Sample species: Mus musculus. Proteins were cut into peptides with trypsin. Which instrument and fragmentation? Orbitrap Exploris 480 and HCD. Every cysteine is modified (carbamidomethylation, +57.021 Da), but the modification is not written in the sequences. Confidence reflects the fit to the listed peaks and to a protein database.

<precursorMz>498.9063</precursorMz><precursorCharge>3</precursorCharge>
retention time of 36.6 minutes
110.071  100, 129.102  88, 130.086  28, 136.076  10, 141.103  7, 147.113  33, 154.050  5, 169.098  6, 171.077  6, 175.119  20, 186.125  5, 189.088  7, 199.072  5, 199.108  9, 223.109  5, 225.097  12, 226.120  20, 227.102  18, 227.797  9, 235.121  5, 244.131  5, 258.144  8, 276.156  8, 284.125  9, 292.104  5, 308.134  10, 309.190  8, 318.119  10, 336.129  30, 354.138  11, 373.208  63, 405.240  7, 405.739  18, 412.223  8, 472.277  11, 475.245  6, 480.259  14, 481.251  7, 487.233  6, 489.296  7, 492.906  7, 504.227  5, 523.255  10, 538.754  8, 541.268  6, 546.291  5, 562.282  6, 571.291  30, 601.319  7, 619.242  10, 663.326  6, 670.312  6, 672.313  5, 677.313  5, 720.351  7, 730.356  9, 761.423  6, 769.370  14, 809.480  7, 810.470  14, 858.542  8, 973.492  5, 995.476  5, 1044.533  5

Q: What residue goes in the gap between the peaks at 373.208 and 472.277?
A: The spacing of 99.069 matches valine (V), whose residue mass is 99.068.

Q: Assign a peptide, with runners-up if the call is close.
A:
* ESHPADKEEVPEK [0.99]

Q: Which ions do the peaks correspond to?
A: immonium H at 110.071; y1-H2O at 129.102; y1-NH3 at 130.086; int PA-CO at 141.103; y1 at 147.113; int PA at 169.098; a2 at 189.088; b2-H2O at 199.072; int PE-CO at 199.108; int SH at 225.097; int PE at 227.102; int HP at 235.121; int DK at 244.131; y2-H2O at 258.144; y2 at 276.156; int PAD at 284.125; b3-H2O at 336.129; b3 at 354.138; y3 at 373.208; y4 at 472.277; precursor-H2O+++ at 492.906; b5-H2O at 504.227; y10-H2O++ at 562.282; y10++ at 571.291; y5 at 601.319; b6-H2O at 619.242; y6 at 730.356; y8 at 973.492; y9 at 1044.533

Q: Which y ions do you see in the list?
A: y1, y2, y3, y4, y5, y6, y8, y9 and y10.